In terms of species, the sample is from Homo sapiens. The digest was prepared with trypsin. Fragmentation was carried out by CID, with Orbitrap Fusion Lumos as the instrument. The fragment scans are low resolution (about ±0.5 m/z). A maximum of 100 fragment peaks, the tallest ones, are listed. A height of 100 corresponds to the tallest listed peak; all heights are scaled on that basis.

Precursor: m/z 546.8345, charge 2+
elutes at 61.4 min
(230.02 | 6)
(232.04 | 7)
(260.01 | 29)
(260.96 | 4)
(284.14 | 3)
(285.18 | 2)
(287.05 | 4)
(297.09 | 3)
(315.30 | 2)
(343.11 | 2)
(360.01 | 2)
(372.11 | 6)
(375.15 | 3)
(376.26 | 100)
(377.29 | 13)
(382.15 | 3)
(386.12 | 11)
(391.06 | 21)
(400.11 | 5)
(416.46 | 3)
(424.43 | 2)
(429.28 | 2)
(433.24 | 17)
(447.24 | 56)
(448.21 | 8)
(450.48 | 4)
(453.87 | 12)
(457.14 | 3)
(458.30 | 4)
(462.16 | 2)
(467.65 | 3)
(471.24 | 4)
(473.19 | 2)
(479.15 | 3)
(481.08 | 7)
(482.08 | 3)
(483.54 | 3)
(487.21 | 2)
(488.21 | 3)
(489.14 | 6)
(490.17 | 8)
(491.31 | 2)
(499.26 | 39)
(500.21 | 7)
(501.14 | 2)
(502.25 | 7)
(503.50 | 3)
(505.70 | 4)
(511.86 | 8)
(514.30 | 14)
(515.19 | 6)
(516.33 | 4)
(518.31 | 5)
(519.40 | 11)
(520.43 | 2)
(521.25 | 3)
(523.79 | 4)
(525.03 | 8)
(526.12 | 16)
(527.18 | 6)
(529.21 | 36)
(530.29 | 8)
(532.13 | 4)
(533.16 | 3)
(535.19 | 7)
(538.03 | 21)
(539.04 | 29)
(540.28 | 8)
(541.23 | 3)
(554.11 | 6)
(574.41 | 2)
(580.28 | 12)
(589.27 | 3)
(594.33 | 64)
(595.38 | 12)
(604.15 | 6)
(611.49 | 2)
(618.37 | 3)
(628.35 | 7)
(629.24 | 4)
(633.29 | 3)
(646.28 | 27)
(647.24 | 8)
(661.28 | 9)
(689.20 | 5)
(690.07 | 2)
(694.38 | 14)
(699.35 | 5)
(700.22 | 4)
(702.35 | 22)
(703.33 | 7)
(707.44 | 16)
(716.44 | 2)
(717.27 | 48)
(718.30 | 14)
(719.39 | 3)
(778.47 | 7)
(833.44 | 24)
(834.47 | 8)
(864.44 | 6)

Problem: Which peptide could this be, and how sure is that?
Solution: VSQALFAK[TMT6plex], probability 99%

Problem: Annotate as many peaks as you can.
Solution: y1 = 376.26; y2 = 447.24; y3 = 594.33; y4 = 707.44; y5 = 778.47; y6^2+ = 453.87; b4 = 386.12; b5 = 499.26; b6 = 646.28; b7 = 717.27; y2-18 = 429.28; b3-18 = 297.09; b6-18 = 628.35; b7-18 = 699.35; precursor-18^2+ = 538.03; y1 M+1 = 377.29; y2 M+1 = 448.21; b5 M+1 = 500.21; y3 M+1 = 595.38; b6 M+1 = 647.24; b7 M+1 = 718.30